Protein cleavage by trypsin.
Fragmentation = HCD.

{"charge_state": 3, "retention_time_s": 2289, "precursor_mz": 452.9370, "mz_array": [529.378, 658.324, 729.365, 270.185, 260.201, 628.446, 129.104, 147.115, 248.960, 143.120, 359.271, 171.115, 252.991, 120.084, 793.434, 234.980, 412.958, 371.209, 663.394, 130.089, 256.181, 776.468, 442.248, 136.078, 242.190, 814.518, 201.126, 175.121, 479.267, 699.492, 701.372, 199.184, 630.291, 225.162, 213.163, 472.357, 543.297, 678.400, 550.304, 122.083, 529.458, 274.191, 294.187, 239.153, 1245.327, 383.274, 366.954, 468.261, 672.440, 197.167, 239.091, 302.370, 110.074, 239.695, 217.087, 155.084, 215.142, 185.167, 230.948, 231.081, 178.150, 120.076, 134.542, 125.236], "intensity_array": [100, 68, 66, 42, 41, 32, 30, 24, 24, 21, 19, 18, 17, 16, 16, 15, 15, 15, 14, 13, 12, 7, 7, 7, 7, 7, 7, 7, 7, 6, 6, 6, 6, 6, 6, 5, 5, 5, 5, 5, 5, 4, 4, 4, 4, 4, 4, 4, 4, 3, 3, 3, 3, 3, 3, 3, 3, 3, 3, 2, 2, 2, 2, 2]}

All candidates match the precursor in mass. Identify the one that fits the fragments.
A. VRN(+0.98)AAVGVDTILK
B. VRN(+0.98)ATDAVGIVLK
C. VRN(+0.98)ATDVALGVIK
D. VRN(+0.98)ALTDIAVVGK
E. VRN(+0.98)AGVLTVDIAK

B, which is VRN(+0.98)ATDAVGIVLK.

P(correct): 0.99
Explained peaks: 129.104 [y1-H2O], 130.089 [y1-NH3], 143.120 [AV-CO internal], 147.115 [y1], 171.115 [AV internal], 185.167 [IV-CO internal], 213.163 [IV internal], 217.087 [TD internal], 239.153 [b2-NH3], 242.190 [y2-H2O], 256.181 [b2], 260.201 [y2], 270.185 [VGI internal], 359.271 [y3], 371.209 [b3], 383.274 [GIVL internal], 442.248 [b4], 472.357 [y4], 529.378 [y5], 543.297 [b5], 628.446 [y6], 658.324 [b6], 699.492 [y7], 701.372 [a7], 729.365 [b7], 814.518 [y8]